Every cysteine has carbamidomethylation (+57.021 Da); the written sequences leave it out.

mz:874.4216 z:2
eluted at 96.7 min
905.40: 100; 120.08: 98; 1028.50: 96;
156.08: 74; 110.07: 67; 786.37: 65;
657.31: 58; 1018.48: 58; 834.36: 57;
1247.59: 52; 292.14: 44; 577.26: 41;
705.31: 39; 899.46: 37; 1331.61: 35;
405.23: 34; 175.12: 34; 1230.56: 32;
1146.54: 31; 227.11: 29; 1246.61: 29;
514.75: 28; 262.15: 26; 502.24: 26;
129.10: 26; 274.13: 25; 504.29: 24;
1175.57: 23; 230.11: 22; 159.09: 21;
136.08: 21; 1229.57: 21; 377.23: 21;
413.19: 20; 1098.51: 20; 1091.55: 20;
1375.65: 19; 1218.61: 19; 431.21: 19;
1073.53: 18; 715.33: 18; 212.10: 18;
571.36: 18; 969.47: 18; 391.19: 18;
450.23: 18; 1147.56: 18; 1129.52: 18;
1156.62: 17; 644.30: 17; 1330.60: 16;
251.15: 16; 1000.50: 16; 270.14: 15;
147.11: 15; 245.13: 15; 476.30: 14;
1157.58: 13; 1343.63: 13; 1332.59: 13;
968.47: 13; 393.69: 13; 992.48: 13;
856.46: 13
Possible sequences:
- GPHLVQSDGTVPFWAH [0.90]
Calculated mass: 1746.8478 Da; Error: -11.0 ppm; Share of listed intensity explained: 35%; Backbone bonds with an ion: 8 of 15; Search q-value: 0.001; Order taken from the database: G1-H3, Q6-T10, P12-F13
Assigned peaks: 156.08 = y1 | 227.11 = y2 | 413.19 = y3 | 657.31 = y5 | 1343.63 = y12 | 292.14 = b3 | 405.23 = b4 | 504.29 = b5 | 992.48 = b10 | 1091.55 = b11 | 1098.51 = y10-H2O | 274.13 = b3-H2O | 1073.53 = b11-H2O | 377.23 = a4 | 476.30 = a5 | 431.21 = int. PFW | 502.24 = int. PFWA | 110.07 = immonium H | 120.08 = immonium F | 159.09 = immonium W

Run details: The sample under study is from Mus musculus. Peptides were generated by digestion with trypsin. Fragment spectra were generated by HCD and measured on Orbitrap Exploris 480.